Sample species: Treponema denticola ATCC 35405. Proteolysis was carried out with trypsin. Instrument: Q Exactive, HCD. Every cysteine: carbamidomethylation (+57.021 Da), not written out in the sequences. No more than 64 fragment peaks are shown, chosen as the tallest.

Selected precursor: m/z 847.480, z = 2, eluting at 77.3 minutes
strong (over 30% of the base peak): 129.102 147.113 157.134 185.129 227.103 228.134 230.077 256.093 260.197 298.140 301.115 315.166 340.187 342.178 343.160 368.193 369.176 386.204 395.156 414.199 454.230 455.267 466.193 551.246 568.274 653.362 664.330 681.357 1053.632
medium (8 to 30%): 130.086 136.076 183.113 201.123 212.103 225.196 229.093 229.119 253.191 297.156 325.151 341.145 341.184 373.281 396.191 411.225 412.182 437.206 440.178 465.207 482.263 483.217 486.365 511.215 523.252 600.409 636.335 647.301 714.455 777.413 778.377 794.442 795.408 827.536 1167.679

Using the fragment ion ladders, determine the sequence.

The precursor at m/z 847.480, charge 2+, has a neutral mass of 1692.945 Da.

Take water plus a proton (19.018) as the start and read the y series from the C-terminus:
y1 147.113: +128.095 = K
y2 260.197: +113.084 = L/I
y3 373.281: +113.084 = L/I
y4 486.365: +113.084 = L/I
y5 600.409: +114.044 = N
y6 714.455: +114.046 = N
y7 827.536: +113.081 = L/I
y9 1053.632: +226.096 = a mass that would fit E + P
y10 1167.679: +114.047 = N
What is left from the last y ion to MH+: 526.27 = residues left unassigned

The b-ion series, read from the N-terminus, with a start of 1.007 (one proton):
b? 230.077: +229.070 = a mass that would fit D + N
b? 343.160: +113.083 = L/I
b? 414.199: +71.039 = A

Between the cleavages of b 414.199 and y 1167.679, by the precursor mass: 113.08 = L/I

Result: <gap 229.070>LALN<gap 226.096>LNNLLLK, incomplete where a mass is shown. Any L could be I.

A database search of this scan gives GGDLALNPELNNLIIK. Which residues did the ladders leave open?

Gap 229.070 -> GGD (229.070)
Gap 226.096 -> PE (226.095)
Calculated mass 1692.941 Da; observed 1692.945 Da.

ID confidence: 99%
Fragment matches: 129.102 (y1-H2O), 130.086 (y1-NH3), 147.113 (y1), 230.077 (b3), 260.197 (y2), 315.166 (a4), 325.151 (b4-H2O), 340.187 (internal-PEL), 341.145 (internal-NPE), 342.178 (internal-LNN), 343.160 (b4), 373.281 (y3), 386.204 (a5), 396.191 (b5-H2O), 414.199 (b5), 454.230 (internal-LNPE), 486.365 (y4), 568.274 (internal-PELNN), 600.409 (y5), 681.357 (internal-PELNNL), 714.455 (y6), 827.536 (y7), 1053.632 (y9), 1167.679 (y10)